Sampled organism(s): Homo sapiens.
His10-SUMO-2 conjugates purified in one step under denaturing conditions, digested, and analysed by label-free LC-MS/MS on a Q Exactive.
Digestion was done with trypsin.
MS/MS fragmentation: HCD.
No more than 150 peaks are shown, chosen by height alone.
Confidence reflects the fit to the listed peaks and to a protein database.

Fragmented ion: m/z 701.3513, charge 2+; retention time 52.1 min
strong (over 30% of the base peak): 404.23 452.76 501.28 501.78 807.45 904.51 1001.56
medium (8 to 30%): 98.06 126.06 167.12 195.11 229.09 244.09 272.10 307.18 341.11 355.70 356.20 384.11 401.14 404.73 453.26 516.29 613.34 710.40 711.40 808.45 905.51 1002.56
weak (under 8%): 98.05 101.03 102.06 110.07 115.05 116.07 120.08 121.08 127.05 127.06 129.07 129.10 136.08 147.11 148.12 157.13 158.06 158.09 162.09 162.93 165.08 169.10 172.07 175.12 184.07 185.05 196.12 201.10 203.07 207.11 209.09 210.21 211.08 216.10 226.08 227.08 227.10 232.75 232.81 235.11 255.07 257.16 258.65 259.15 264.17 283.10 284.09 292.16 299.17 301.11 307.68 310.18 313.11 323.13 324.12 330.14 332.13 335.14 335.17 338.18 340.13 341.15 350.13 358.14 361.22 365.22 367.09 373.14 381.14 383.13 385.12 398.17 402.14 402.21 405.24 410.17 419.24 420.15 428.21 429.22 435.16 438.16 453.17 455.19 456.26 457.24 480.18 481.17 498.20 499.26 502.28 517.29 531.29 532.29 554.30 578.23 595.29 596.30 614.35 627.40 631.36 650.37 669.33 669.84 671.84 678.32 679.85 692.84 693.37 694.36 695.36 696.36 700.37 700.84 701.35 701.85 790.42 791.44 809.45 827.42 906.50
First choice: (carb)-GGNEPPPPPPPFR
Estimated confidence: confident
Not ruled out: none found
Elemental formula: C64H92N18O18; Calculated mass: 1400.6837 Da; Species: Homo sapiens; Order not shown by the fragments: P11-F12
Assignments:
  101.03 b1
  102.06 imm(E)
  120.08 imm(F)
  121.08 imm(F)+i
  158.06 b2
  158.09 y1-NH3
  167.12 internal PP-CO
  172.07 internal GN
  175.12 y1
  195.11 internal PP
  196.12 internal PP+i
  209.09 internal EP-H2O
  216.10 internal NE-CO
  226.08 internal NE-H2O
  227.10 internal EP
  244.09 internal NE
  255.07 b3-NH3
  272.10 b3
  283.10 internal GNE-H2O
  292.16 internal PPP
  301.11 internal GNE
  323.13 internal NEP-H2O
  341.15 internal NEP
  355.70 y6²⁺
  356.20 y6²⁺+i
  373.14 a4
  383.13 b4-H2O
  384.11 b4-NH3
  385.12 b4-NH3+i
  398.17 internal GNEP
  401.14 b4
  402.14 b4+i
  402.21 y3-NH3
  404.23 y7²⁺
  404.73 y7²⁺+i
  405.24 y7²⁺+2i
  419.24 y3
  452.76 y8²⁺
  453.26 y8²⁺+i
  480.18 b5-H2O
  481.17 b5-NH3
  498.20 b5
  499.26 y4-NH3
  501.28 y9²⁺
  501.78 y9²⁺+i
  502.28 y9²⁺+2i
  516.29 y4
  613.34 y5
  614.35 y5+i
  693.37 y6-NH3
  701.35 parent²⁺
  701.85 parent²⁺+i
  710.40 y6
  711.40 y6+i
  790.42 y7-NH3
  807.45 y7
  808.45 y7+i
  809.45 y7+2i
  904.51 y8
  905.51 y8+i
  906.50 y8+2i
  1001.56 y9
  1002.56 y9+i